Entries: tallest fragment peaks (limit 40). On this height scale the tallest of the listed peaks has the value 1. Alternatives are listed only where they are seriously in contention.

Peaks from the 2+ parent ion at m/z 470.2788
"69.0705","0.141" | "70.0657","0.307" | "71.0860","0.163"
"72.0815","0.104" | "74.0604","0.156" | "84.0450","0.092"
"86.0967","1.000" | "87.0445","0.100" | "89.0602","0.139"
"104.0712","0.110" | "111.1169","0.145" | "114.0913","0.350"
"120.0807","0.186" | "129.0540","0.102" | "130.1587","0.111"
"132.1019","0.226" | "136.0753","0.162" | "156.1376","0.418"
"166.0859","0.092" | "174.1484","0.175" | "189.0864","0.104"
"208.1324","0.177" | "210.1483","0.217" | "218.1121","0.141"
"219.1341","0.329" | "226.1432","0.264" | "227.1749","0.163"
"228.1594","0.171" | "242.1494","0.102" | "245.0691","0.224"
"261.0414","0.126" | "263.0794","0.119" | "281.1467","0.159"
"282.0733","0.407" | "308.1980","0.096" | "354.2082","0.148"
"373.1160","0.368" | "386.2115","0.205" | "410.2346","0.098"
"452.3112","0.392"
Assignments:
mz,ion
132.1019,y1+ +L
219.1341,y2+ +S
242.1494,b2+ +LQ
410.2346,b4+ +AP
114.0913,y1-H2O+
308.1980,internal PPL
70.0657,immonium P
74.0604,immonium T
84.0450,immonium Q-NH3
86.0967,immonium L/I
Ranked matches:
#1 LQAPPLTSL, 70%
#2 LAGPAPLLST, 30%
Precursor neutral mass: 938.543 Da

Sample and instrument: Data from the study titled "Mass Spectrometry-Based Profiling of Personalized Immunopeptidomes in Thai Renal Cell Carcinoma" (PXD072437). The sample was prepared from Homo sapiens. Immunopeptidomes of renal cell carcinoma tumours from 13 patients were profiled to find tumour-specific HLA class I ligands and neoantigens. Patient exome sequencing gave personalised protein databases. Peptides were identified by database search and de novo sequencing, and each tumour's peptides were fractionated and run as a fraction series. Sample conditions: material: kidney tumour tissue; clinical group: renal cell carcinoma; extract: HLA class I immunopeptides (W6/32 immunoprecipitation); fraction: 5. The peptides were measured without protease digestion. Spectrometer: Q Exactive HF.